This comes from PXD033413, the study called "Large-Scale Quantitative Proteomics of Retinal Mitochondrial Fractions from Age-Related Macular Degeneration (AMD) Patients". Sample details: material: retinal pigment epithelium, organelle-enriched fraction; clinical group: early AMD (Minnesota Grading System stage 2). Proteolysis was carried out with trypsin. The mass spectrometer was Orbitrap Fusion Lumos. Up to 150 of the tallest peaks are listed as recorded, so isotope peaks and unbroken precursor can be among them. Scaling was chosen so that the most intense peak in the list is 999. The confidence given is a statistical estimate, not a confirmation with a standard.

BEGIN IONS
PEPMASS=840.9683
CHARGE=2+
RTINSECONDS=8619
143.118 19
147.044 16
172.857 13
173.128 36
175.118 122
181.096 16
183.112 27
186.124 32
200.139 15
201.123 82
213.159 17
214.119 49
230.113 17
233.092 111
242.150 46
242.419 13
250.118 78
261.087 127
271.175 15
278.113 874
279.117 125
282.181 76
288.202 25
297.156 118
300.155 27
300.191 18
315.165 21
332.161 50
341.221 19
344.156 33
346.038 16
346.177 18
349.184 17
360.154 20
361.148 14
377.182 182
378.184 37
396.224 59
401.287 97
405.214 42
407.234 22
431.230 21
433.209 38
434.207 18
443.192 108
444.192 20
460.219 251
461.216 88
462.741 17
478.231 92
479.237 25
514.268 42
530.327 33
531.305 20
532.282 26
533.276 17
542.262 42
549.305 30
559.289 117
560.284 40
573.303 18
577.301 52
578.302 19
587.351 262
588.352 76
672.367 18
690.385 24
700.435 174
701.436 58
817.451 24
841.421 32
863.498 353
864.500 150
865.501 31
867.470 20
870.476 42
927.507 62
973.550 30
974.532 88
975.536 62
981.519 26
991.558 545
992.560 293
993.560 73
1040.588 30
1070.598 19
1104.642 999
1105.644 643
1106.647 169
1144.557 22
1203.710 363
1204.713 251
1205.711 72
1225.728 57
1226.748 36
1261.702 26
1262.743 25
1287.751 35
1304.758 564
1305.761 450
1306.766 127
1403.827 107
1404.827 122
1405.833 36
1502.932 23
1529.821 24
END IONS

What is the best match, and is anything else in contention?
YNVTVIQYIGELLR
Probability correct: 0.99

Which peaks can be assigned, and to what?
internal-VT-CO 173.128
y1+ 175.118
internal-VT-H2O 183.112
internal-NV-CO 186.124
internal-VT 201.123
internal-VI 213.159
internal-NV 214.119
internal-IQ 242.150
a2+ 250.118
b2-NH3+ 261.087
y2-NH3+ 271.175
b2+ 278.113
b2+ isotope 279.117
internal-VTV-H2O 282.181
y2+ 288.202
internal-NVT-H2O 297.156
internal-IGE 300.155
internal-VTV 300.191
internal-NVT 315.165
internal-VIQ 341.221
a3+ 349.184
b3-NH3+ 360.154
b3+ 377.182
b3+ isotope 378.184
y3+ 401.287
internal-IQY 405.214
b4-H2O+ 460.219
b4+ 478.231
b4+ isotope 479.237
y4+ 530.327
a5+ 549.305
b5-H2O+ 559.289
b5+ 577.301
b5+ isotope 578.302
y5+ 587.351
y5+ isotope 588.352
b6-H2O+ 672.367
b6+ 690.385
y6+ 700.435
y6+ isotope 701.436
y7+ 863.498
y7+ isotope 864.500
y7+ 2nd isotope 865.501
y8-H2O+ 973.550
y8-NH3+ 974.532
y8-NH3+ isotope 975.536
y8+ 991.558
y8+ isotope 992.560
y8+ 2nd isotope 993.560
y9+ 1104.642
y9+ isotope 1105.644
y9+ 2nd isotope 1106.647
y10+ 1203.710
y10+ isotope 1204.713
y10+ 2nd isotope 1205.711
y11+ 1304.758
y11+ isotope 1305.761
y11+ 2nd isotope 1306.766
y12+ 1403.827
y12+ isotope 1404.827
y12+ 2nd isotope 1405.833

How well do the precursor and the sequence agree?
The calculated m/z is 840.9696, so the error is -1.6 ppm.

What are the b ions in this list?
b2, b3, b4, b5 and b6.

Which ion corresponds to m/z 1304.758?
That peak, m/z 1304.758, is y11+: the last 11 residues (TVIQYIGELLR), charge 1+.

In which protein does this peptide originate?
Long-chain fatty acid transport protein 2 (SLC27A2, O14975), residues 304 to 317.